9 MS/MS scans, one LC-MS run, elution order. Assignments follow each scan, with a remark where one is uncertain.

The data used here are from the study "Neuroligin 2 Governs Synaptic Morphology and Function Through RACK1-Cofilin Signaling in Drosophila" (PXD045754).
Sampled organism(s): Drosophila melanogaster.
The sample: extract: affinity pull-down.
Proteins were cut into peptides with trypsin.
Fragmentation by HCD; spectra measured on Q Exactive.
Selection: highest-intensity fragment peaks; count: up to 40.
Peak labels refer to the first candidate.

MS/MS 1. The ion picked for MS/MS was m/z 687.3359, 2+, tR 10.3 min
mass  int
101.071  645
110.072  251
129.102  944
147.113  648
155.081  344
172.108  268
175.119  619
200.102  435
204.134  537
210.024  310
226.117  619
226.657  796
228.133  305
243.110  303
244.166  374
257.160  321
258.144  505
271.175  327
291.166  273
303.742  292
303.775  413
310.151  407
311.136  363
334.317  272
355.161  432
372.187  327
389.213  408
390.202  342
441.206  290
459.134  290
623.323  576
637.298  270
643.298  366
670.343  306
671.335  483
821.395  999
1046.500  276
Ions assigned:
m/z 147.113: y1
m/z 204.134: y2
m/z 291.166: y3
m/z 821.395: y9
m/z 1046.500: y11
m/z 200.102: b2
m/z 129.102: y1-H2O
m/z 310.151: b3-H2O
m/z 311.136: b3-NH3
m/z 101.071: a1
m/z 172.108: a2
Candidate: QAQPQPSTSSASGK
Estimated confidence: 90%

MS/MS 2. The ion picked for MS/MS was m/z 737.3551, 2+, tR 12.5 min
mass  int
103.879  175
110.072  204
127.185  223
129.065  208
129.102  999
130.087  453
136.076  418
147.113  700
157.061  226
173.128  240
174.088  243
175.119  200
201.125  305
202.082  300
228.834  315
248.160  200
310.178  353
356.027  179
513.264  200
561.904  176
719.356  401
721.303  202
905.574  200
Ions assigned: none made
Candidate: unidentified

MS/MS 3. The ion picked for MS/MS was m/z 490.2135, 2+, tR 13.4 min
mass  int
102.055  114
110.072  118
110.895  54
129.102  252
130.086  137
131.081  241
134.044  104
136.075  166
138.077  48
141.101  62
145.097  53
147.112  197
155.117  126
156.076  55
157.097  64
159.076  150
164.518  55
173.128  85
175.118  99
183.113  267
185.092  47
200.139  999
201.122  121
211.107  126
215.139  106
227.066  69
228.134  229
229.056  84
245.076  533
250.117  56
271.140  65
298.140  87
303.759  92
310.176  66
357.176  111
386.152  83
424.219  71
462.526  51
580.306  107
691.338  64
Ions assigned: none made
Candidate: not identified

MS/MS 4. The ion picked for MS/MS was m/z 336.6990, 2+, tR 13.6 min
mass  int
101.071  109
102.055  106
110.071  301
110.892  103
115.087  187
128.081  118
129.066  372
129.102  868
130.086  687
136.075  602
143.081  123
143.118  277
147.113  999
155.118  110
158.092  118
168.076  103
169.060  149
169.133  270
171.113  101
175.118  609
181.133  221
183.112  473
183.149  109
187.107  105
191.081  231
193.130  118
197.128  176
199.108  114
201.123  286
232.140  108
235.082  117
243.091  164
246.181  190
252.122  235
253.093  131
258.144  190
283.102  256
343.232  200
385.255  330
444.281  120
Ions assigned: none made
Candidate: unidentified

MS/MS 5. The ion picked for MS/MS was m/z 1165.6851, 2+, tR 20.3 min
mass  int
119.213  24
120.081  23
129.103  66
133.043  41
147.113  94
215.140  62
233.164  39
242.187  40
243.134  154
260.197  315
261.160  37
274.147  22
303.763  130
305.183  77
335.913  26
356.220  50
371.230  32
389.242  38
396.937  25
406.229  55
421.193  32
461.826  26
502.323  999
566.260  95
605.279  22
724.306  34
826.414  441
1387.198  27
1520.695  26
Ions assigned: none made
Candidate: not identified

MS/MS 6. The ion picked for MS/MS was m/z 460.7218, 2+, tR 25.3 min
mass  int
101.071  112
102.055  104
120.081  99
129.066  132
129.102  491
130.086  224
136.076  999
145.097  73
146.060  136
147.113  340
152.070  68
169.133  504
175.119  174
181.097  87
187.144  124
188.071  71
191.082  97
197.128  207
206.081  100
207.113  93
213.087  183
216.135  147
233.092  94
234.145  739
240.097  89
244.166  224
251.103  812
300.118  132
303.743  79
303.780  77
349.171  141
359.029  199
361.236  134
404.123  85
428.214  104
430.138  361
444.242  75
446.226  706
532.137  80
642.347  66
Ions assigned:
m/z 147.113: y1
m/z 234.145: y2
m/z 349.171: y3
m/z 446.226: y4
m/z 642.347: y6
m/z 129.102: y1-H2O
m/z 130.086: y1-NH3
m/z 216.135: y2-H2O
m/z 428.214: y4-H2O
m/z 251.103: a2
m/z 169.133: int. PV-CO
m/z 197.128: int. PV
m/z 213.087: int. PD
m/z 300.118: int. PDS
m/z 136.076: immonium Y
Candidate: DYPVPDSK
Estimated confidence: 90%

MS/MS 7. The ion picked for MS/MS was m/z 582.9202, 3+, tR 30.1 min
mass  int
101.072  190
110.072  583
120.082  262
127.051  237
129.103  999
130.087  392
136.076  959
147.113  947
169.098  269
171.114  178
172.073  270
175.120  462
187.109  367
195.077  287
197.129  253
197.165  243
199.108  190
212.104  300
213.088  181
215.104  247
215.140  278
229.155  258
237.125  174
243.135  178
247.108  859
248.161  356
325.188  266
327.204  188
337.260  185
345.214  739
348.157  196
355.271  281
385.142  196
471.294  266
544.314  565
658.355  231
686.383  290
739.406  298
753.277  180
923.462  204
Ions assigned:
m/z 147.113: y1
m/z 248.161: y2
m/z 345.214: y3
m/z 215.104: b2
m/z 129.103: y1-H2O
m/z 130.087: y1-NH3
m/z 327.204: y3-H2O
m/z 187.109: a2
m/z 110.072: immonium H
m/z 136.076: immonium Y
Candidate: VDGNTYEC(cam)HYYPTK
Estimated confidence: 60%

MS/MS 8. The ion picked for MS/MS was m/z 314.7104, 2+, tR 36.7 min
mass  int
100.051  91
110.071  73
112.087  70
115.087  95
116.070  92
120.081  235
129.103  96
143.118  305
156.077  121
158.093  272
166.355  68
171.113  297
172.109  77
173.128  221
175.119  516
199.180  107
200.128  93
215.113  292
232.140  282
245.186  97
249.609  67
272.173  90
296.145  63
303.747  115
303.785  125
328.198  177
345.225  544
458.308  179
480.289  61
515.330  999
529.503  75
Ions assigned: none made
Candidate: no confident match

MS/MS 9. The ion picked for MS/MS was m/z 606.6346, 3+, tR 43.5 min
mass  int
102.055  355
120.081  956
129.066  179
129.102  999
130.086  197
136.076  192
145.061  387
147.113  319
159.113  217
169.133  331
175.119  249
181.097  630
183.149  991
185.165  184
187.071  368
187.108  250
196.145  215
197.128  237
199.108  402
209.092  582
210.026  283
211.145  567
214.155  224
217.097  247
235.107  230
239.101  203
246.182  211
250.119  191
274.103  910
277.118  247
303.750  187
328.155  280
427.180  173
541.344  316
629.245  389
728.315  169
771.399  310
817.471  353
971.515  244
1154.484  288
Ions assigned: none made
Candidate: not identified